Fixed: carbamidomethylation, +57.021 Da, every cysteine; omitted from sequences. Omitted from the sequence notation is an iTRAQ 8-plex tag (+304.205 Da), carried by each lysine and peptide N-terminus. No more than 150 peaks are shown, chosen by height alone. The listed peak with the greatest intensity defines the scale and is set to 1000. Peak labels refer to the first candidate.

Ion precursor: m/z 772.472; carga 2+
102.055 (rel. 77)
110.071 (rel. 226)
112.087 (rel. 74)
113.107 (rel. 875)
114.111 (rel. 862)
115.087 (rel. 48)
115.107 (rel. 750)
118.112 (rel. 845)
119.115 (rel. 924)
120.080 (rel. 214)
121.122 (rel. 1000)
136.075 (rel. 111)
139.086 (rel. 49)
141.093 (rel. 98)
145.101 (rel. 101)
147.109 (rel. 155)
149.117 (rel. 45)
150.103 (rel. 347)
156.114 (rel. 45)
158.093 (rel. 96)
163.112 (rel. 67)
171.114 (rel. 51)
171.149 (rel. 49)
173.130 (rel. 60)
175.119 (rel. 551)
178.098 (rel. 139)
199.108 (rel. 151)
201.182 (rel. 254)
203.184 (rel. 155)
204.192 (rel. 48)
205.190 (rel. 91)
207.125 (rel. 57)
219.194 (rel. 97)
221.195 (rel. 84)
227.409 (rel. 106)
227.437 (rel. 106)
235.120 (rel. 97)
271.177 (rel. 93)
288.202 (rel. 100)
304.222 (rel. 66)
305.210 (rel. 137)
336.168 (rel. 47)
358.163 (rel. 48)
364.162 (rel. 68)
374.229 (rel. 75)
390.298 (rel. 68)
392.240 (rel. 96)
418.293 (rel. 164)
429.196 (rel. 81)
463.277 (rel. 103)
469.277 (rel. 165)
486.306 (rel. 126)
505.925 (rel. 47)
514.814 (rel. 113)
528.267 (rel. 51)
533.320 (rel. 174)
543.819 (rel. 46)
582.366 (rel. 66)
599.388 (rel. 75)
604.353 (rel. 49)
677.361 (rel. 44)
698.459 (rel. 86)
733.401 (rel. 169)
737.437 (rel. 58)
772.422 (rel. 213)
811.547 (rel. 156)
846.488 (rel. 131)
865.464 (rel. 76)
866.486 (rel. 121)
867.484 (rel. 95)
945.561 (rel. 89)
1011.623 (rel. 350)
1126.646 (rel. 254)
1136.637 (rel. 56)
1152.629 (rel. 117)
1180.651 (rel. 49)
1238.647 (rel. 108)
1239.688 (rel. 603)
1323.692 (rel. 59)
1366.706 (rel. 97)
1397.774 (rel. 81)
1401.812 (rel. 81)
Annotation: 175.119 = y1 +R | 288.202 = y2 +I | 486.306 = y4 +PT | 599.388 = y5 +L | 698.459 = y6 +V | 811.547 = y7 +L | 1011.623 = y9 +AE | 1126.646 = y10 +D | 418.293 = b1 +I | 533.320 = b2 +D | 604.353 = b3 +A | 733.401 = b4 +E | 846.488 = b5 +L | 945.561 = b6 +V | 158.093 = y1-NH3 | 271.177 = y2-NH3 | 469.277 = y4-NH3 | 582.366 = y5-NH3 | 390.298 = a1 | 429.196 = internal-DAEL | 102.055 = imm. E | 112.087 = imm. R-NH3 | 305.210 = whole tag | 113.107 = reporter ion | 114.111 = reporter ion | 115.107 = reporter ion | 118.112 = reporter ion | 119.115 = reporter ion | 121.122 = reporter ion
Shortlist:
* IDAELVLPTIR (prob. 0.99)
Calculated mass: 1542.9288 Da
Share of listed intensity explained: 60%
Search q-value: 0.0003
Protein: DNA topoisomerase (TOP3B, A0A452DJU5)
Order not fixed by the main ion series: P8-T9

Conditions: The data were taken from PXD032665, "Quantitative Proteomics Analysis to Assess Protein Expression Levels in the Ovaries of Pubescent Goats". Species: Capra hircus. Sample conditions: strain: Anhui white goat; material: ovary; itraq mix: prepubertal and pubertal ovaries. Digestion: trypsin. Source instrument: Q Exactive HF.